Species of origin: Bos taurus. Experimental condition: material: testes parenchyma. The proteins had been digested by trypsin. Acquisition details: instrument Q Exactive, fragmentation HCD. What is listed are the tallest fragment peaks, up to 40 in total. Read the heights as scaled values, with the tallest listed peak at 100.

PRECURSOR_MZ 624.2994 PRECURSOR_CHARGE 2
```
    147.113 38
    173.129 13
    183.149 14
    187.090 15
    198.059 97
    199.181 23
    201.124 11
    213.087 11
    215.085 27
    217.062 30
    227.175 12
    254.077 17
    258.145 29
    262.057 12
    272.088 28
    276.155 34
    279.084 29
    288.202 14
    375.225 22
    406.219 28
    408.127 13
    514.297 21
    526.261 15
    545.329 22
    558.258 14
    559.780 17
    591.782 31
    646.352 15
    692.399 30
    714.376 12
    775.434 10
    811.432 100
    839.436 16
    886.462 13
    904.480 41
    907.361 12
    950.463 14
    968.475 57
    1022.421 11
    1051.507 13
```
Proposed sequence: DSSFPAEPELR (prob. 90%)
PTMs: none
Formula: C54H82N14O20
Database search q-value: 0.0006
From protein: Cdc42 effector protein 1 (CDC42EP1, Q17QW1)
Position in protein: 178-188
Species: Bos taurus
Precursor neutral mass: 1246.584 Da
Peaks accounted for:
272.088: b3-H2O
288.202: y2
406.219: y7^2+
514.297: y4
714.376: y6
811.432: y7
Probable co-eluting peptide: M[Oxidation]MEM[Oxidation]FGLVEK [z=2] - y1 147.113, y2 276.155, b2 279.084, y3 375.225, b3 408.127, y5 545.329, y6 692.399, y7 839.436, y8 968.475